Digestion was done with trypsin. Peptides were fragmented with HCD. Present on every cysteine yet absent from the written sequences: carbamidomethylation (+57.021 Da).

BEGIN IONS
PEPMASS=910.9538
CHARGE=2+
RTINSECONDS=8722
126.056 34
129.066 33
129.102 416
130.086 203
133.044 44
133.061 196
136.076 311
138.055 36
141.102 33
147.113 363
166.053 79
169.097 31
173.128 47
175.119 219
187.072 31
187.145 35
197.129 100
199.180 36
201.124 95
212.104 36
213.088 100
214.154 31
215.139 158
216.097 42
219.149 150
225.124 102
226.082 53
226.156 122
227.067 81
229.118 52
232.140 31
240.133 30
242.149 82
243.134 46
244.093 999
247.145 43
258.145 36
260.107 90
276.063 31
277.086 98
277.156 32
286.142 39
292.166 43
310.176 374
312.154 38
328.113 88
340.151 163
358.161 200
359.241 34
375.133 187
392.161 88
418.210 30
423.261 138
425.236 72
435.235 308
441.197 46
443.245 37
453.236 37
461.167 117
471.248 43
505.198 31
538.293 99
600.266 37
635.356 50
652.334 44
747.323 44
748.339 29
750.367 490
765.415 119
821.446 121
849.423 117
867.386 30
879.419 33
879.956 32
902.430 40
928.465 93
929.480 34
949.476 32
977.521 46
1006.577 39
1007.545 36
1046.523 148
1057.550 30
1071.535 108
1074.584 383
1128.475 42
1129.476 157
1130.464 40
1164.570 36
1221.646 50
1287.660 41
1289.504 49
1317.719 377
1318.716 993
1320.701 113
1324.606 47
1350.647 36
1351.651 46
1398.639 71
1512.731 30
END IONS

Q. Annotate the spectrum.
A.
y1 +K 147.113
y2 +Y 310.176
y3 +I 423.261
y4 +D 538.293
y6 +PD 750.367
y8 +KV 977.521
y9 +P 1074.584
y11 +M(+15.99)E 1350.647
b2 +EL 243.134
b3 +D 358.161
b4 +I 471.248
b6 +M(+15.99)E 747.323
b9 +PKV 1071.535
b12 +PDD 1398.639
y1-H2O 129.102
y1-NH3 130.086
y2-H2O 292.166
y9-NH3 1057.550
b2-H2O 225.124
b3-H2O 340.151
b4-H2O 453.236
b5-H2O 600.266
b9-CH4SO 1007.545
a2 215.139
prec-NH3^2 902.430
VPD internal 312.154
PDD internal 328.113
PDDI internal 441.197
DIM(+15.99)E internal 505.198
PKVPDD internal 652.334
imm. Y 136.076
y11+i 1351.651

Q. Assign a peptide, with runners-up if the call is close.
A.
- ELDIM(+15.99)EPKVPDDIYK	99%

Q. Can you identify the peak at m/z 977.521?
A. The ion y8 gives the peak at m/z 977.521; it corresponds to the last 8 residues (KVPDDIYK), charge 1+.

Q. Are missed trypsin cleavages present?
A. Yes, 1; the enzyme did not cut after K8.

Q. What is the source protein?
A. 26S proteasome non-ATPase regulatory subunit 2 (PSMD2, Q13200), residues 336 to 350.

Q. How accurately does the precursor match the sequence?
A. Expected m/z 910.9530; deviation +0.9 ppm.